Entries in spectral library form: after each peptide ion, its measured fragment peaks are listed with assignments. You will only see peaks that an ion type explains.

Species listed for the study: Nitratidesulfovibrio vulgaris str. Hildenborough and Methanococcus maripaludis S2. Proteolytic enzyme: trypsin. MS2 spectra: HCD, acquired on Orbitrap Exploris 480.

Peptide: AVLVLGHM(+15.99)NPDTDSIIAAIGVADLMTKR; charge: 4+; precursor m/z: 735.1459
143.118: 88% a2
171.114: 58% b2
175.120: 9% y1
185.166: 19% int VL-28
213.161: 12% int VL
256.167: 8% int IAA
284.198: 44% b3
383.267: 16% b4
495.777: 16% y9^2+
552.319: 15% y10^2+
587.839: 10% y11^2+
623.357: 21% y12^2+
648.394: 15% y5
679.899: 22% y13^2+
763.415: 18% y6
834.455: 36% y7
837.466: 9% b8
852.442: 11% y24^3+
887.995: 10% y17^2+
888.495: 13% y17^2+ isotope
933.523: 19% y8
951.515: 15% b9
990.545: 100% y9
1103.630: 32% y10
1174.667: 24% y11
1245.703: 24% y12
1358.789: 9% y13
ID confidence: near certain

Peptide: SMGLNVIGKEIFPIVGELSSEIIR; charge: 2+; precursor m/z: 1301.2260
175.119: 14% y1
276.103: 10% b3
486.207: 10% b5-17
503.231: 12% b5
574.304: 17% a6
584.285: 21% b6-18
585.273: 24% b6-17
602.298: 49% b6
697.373: 11% b7-18
698.360: 10% b7-17
704.399: 9% y6
715.384: 17% b7
817.479: 11% y7
900.500: 10% b9
1003.544: 33% y9
1029.546: 33% b10
1102.613: 17% y10
1142.622: 34% b11
1289.689: 30% b12
1292.219: 10% precursor-18^2+
1292.716: 29% precursor-17^2+
1312.752: 100% y12
1459.821: 56% y13
1572.906: 24% y14
1701.951: 25% y15
1887.071: 26% y17
1888.061: 37% y17 isotope
ID confidence: near certain

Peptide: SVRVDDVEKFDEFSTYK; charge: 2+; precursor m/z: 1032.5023
129.103: 36% y1-18
310.176: 24% y2
343.209: 11% b3
411.225: 24% y3
498.257: 44% y4
557.306: 52% b5
645.325: 27% y5
672.334: 81% b6
771.404: 22% b7
774.370: 36% y6
868.918: 16% b15-18^2+
877.925: 14% b15^2+
889.403: 17% y7
900.445: 44% b8
950.445: 18% b16-18^2+
959.454: 18% b16^2+
1023.500: 100% precursor-18^2+
1028.544: 27% b9
1036.465: 19% y8
1175.598: 14% b10
1290.639: 45% b11
1392.671: 41% y11
1419.685: 24% b12
1507.694: 20% y12
1566.745: 17% b13
ID confidence: near certain

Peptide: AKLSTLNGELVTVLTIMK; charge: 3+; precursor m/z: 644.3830
102.055: 9% Imm-E
129.102: 34% y1-18
147.113: 8% y1
173.129: 15% int LS-28
187.144: 5% int TL-28
200.140: 11% b2
201.123: 13% int LS
215.140: 6% int TL
278.153: 14% y2
296.199: 5% b3-17
301.115: 4% int NGE
314.210: 6% int LVT
391.238: 11% y3
415.257: 6% int LSTL
457.753: 5% b9^2+
492.284: 26% y4
605.370: 46% y5
704.440: 33% y6
728.431: 5% b7
785.445: 8% b8
805.487: 100% y7
896.490: 6% b9-18
897.477: 9% b9-17
904.557: 38% y8
914.498: 42% b9
1017.645: 11% y9
1027.580: 29% b10
1126.655: 5% b11
ID confidence: near certain

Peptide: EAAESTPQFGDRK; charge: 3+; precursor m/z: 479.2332
102.055: 26% a1
115.087: 8% int AA-28
120.081: 7% Imm-F
129.103: 17% y1-18
143.082: 41% int AA
147.113: 12% y1
173.093: 34% a2
183.077: 13% b2-18
201.088: 31% b2
226.120: 22% int PQ
303.215: 11% y2
424.227: 100% y7^2+
474.750: 17% y8^2+
475.264: 23% y4
518.267: 25% y9^2+
573.783: 26% y10-18^2+
582.788: 15% y10^2+
618.311: 16% y11^2+
622.333: 36% y5
750.392: 15% y6
847.446: 59% y7
1035.526: 8% y9
ID confidence: near certain